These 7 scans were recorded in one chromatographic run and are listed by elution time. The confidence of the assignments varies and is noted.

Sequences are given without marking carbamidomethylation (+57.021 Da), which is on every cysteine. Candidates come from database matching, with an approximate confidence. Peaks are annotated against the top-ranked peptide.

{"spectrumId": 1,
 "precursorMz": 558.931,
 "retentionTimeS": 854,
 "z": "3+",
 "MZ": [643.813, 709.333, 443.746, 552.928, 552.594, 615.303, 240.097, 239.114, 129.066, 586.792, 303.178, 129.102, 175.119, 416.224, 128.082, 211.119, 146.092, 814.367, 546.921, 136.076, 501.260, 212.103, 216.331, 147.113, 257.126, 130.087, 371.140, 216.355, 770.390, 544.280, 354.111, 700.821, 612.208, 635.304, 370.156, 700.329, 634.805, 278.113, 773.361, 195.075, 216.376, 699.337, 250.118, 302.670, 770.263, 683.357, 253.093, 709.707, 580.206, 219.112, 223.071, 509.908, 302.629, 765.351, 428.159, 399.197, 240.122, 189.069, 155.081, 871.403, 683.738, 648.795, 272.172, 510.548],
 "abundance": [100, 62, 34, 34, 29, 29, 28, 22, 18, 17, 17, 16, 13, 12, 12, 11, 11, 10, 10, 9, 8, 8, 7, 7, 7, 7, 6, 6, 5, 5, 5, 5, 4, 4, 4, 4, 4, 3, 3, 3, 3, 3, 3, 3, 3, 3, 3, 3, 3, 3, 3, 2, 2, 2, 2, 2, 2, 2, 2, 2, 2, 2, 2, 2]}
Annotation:
- y1 +R, 175.119
- y4 +PGS, 416.224
- y5 +Q, 544.280
- y8^2 +VSR, 443.746
- y9^2 +D, 501.260
- y12^2 +GGG, 586.792
- y13^2 +G, 615.303
- y14^2 +G, 643.813
- y15^2 +M, 709.333
- y16^2 +Q, 773.361
- b2 +QQ, 257.126
- y4-17, 399.197
- y6-17, 683.357
- y7-17, 770.390
- y14-18^2, 634.805
- y14-17^2, 635.304
- y15-18^2, 700.329
- y15-17^2, 700.821
- b2-18, 239.114
- b2-17, 240.097
- b3-18, 370.156
- b3-17, 371.140
- b4-17, 428.159
- prec-18^3, 552.594
- int. PG, 155.081
- int. MG, 189.069
- prec-18^3 M+1, 552.928
Match: QQMGGGGGDVSRQPGSR with an M+1 precursor (confidence 99%)
Calculated monoisotopic mass: 1672.7700 Da; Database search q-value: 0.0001; Precursor neutral mass: 1673.771 Da (M+1 peak); Order taken from the database: V10-R12, P14-S16

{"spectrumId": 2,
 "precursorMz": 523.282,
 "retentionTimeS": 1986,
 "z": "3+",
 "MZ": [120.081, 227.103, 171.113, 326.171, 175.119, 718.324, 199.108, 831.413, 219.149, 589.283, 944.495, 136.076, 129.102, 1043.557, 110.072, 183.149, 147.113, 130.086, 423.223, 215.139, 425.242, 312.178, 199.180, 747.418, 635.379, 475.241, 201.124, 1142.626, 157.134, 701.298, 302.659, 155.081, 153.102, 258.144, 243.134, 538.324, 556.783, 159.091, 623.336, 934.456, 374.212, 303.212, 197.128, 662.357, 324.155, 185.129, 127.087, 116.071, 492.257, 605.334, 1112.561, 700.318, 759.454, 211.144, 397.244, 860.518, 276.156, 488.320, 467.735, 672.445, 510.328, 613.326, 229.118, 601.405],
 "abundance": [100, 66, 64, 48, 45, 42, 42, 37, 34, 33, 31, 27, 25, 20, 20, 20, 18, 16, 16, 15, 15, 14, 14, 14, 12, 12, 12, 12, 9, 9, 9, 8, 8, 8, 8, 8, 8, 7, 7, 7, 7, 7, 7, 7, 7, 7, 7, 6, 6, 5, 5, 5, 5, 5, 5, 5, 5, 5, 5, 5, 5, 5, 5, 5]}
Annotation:
- y1 +R, 175.119
- y2 +H, 312.178
- y3 +Y, 475.241
- y4 +N, 589.283
- y5 +E, 718.324
- y6 +L, 831.413
- y7 +L, 944.495
- y8 +V, 1043.557
- y9 +V, 1142.626
- b2 +TP, 199.108
- b6, 623.336
- y5-18, 700.318
- y5-17, 701.298
- b6-18, 605.334
- a2, 171.113
- int. EV-28, 201.124
- int. LE-28, 215.139
- int. PE, 227.103
- int. EV, 229.118
- int. LE, 243.134
- int. PPE, 324.155
- int. PEV, 326.171
- int. PPEV, 423.223
- int. PEVV, 425.242
- int. PEVVL, 538.324
- int. PPEVVL, 635.379
- imm. H, 110.072
- imm. Y, 136.076
Match: TPPEVVLLENYHR with an M+1 precursor (confidence 99%)
Calculated monoisotopic mass: 1565.8202 Da; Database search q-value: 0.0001; Precursor neutral mass: 1566.824 Da (M+1 peak); Order taken from the database: T1-P2, P3-E4

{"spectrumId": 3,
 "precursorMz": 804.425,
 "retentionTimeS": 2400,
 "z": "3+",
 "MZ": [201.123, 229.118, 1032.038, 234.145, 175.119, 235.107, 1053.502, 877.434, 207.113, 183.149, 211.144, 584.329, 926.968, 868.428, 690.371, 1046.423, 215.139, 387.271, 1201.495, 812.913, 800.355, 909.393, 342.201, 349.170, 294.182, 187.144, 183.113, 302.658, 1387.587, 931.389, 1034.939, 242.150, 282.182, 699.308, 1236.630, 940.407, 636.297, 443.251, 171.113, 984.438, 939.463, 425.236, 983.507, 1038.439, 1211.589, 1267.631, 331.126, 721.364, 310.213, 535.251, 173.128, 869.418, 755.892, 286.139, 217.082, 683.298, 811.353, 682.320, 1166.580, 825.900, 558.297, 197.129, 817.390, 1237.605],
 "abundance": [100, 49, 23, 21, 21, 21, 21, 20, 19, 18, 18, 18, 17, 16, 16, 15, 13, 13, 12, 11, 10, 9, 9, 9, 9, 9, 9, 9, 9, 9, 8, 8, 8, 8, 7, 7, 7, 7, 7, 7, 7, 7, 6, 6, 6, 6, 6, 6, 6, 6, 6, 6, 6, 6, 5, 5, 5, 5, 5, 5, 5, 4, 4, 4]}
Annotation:
- y1 +R, 175.119
- y3 +VI, 387.271
- y11^2, 584.329
- y13^2 +PD, 690.371
- y14^2 +M, 755.892
- y15^2 +N, 812.913
- y16^2 +E, 877.434
- y17^2 +V, 926.968
- y18^2 +L, 983.507
- y19^2 +P, 1032.038
- b2 +AY, 235.107
- y16-18^2, 868.428
- a2, 207.113
- int. PLV, 310.213
- int. LVE, 342.201
Match: AYLPLVENMPDGNAIRPGDVIR with an M+1 precursor (confidence 99%)
Calculated monoisotopic mass: 2409.2475 Da; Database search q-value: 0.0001; Precursor neutral mass: 2410.253 Da (M+1 peak); Order taken from the database: A1-Y2, P10-D11, G12-D19, V20-I21

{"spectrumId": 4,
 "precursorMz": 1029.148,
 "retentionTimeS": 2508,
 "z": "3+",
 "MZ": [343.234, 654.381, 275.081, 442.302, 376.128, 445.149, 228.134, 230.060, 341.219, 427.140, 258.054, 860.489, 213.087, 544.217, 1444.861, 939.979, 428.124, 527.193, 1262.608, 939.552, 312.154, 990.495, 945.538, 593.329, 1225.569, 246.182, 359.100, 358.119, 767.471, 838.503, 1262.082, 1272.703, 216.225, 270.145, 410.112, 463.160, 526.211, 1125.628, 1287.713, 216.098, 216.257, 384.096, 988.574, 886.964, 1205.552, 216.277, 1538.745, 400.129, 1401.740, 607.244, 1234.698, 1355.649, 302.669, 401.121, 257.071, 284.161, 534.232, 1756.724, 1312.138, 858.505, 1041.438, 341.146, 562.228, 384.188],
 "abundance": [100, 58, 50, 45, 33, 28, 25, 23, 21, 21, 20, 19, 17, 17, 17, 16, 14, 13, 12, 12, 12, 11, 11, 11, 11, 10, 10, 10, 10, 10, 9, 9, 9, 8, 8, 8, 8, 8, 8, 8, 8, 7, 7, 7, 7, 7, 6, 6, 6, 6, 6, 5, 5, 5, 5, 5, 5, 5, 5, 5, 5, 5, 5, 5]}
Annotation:
- y2 +VK, 246.182
- y3 +P, 343.234
- y4 +V, 442.302
- y6 +PD, 654.381
- y7 +L, 767.471
- y8 +A, 838.503
- y9 +T, 939.552
- y10 +W, 1125.628
- y11 +F, 1272.703
- y12 +E, 1401.740
- y16^2, 939.979
- y17^2 +T, 990.495
- y21^2, 1205.552
- b2 +CN, 275.081
- b3 +T, 376.128
- b4 +S, 463.160
- b5 +V, 562.228
- b2-18, 257.071
- b2-17, 258.054
- b3-18, 358.119
- b3-17, 359.100
- b4-18, 445.149
- b5-18, 544.217
- a5, 534.232
- int. PD, 213.087
- int. NT, 216.098
- int. PDV, 312.154
- int. PQD, 341.146
- int. PQDHE, 607.244
Match: CNTSVLDEADTPQDHEFWTALPDVPVK with an M+1 precursor (confidence 99%)
Calculated monoisotopic mass: 3083.4182 Da; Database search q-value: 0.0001; Precursor neutral mass: 3084.422 Da (M+1 peak); Order taken from the database: C1-N2, D7-D10, P12-H15, P22-D23, V26-K27

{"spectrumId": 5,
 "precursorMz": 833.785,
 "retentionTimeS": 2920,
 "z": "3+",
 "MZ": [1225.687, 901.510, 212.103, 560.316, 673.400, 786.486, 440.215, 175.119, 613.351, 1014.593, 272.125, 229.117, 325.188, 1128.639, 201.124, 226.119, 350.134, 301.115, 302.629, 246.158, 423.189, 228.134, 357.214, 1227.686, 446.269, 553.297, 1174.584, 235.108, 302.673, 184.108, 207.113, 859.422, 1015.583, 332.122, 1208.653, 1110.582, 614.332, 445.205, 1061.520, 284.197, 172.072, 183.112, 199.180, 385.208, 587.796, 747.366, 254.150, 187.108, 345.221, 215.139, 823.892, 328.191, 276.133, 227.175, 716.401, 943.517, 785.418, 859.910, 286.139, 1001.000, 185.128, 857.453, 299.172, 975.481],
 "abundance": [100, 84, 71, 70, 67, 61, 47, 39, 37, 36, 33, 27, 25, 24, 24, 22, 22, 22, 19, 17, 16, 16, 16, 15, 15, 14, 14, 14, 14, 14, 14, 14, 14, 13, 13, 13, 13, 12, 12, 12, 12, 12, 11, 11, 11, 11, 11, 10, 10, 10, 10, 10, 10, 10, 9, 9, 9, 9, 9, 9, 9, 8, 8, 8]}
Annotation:
- y1 +R, 175.119
- y2 +A, 246.158
- y3 +V, 345.221
- y4 +T, 446.269
- y5 +N, 560.316
- y6 +I, 673.400
- y7 +L, 786.486
- y8 +D, 901.510
- y9 +L, 1014.593
- y10 +N, 1128.639
- y11 +P, 1225.687
- y11^2, 613.351
- b2 +LD, 229.117
- b3 +V, 328.191
- b7, 747.366
- y11-17, 1208.653
- a2, 201.124
- int. NG, 172.072
- int. PN-28, 184.108
- int. VS, 187.108
- int. LI-28, 199.180
- int. SF-28, 207.113
- int. PN, 212.103
- int. LI, 227.175
- int. IN, 228.134
- int. SF, 235.108
- int. FQ, 276.133
- int. QGI, 299.172
- int. NGE, 301.115
- int. LPN, 325.188
- int. PNLD, 440.215
- int. PNLDL, 553.297
Match: LDVSFQGINGELPNLDLINTVAR with an M+1 precursor (confidence 55%); else LDVSFQGIN(deam)GELPNLDLINTVAR (confidence 45%)
Either deamidation, or the instrument picked a heavier isotope.
Precursor neutral mass: 2498.333 Da (M+1 peak)

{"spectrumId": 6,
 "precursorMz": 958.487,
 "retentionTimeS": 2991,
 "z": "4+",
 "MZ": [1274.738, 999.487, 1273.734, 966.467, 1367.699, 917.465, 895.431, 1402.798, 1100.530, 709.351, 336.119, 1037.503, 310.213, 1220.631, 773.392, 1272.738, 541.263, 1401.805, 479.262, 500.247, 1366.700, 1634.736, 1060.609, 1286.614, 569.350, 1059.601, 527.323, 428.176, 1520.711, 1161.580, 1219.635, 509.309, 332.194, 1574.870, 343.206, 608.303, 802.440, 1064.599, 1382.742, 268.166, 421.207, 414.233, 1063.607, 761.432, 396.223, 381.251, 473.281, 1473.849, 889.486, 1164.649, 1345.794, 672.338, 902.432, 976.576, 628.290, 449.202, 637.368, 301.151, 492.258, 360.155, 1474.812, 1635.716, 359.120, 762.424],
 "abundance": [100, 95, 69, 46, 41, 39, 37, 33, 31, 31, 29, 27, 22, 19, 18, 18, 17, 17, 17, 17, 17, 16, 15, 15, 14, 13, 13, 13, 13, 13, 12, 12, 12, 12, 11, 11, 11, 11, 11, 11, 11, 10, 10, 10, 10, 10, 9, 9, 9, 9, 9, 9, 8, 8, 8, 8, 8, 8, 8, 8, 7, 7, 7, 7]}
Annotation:
- y3 +PAR, 343.206
- y6 +NNT, 672.338
- y7 +T, 773.392
- y8 +E, 902.432
- y9 +P, 999.487
- y9^2, 500.247
- y10 +T, 1100.530
- y11 +W, 1286.614
- y13 +SF, 1520.711
- b5, 569.350
- b11, 1164.649
- b13 +FA, 1382.742
- y5-17, 541.263
- int. PIV, 310.213
- int. PTDN, 428.176
Match: KPIVMPVGINDFAWSPTDNIISFWTPETNNTPAR with an M+2 precursor (confidence 85%)
Calculated monoisotopic mass: 3827.8981 Da; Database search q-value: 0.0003; Precursor neutral mass: 3829.919 Da (M+2 peak); Order taken from the database: K1-M5, P6-D11, F12-A13, W14-I21, S22-F23, N29-T31, P32-R34

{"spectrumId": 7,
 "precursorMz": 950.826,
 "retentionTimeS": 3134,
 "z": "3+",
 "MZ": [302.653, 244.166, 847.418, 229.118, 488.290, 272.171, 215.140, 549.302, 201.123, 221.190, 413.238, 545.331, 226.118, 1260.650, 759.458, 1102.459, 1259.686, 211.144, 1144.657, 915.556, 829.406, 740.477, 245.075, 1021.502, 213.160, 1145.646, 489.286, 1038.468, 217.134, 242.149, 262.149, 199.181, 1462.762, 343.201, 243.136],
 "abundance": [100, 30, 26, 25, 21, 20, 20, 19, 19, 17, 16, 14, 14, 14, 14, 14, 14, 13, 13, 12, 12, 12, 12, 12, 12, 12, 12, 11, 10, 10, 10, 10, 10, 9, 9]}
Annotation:
- y5, 545.331
- y7 +IT, 759.458
- y9 +GV, 915.556
- b2 +IP, 211.144
- b8, 847.418
- b8-18, 829.406
Match: IPSLDSSFPSSDSALTTVEGVITGIIDK with an M+1 precursor (confidence 60%)
Precursor neutral mass: 2849.456 Da (M+1 peak)

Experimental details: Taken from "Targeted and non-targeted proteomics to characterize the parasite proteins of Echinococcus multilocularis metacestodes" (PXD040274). Organism: Echinococcus multilocularis. Recorded for this sample: material: metacestode vesicle tissue; method: nanoLC C18, Q Exactive, data-dependent label-free. Protease for the digest: trypsin. These are HCD spectra.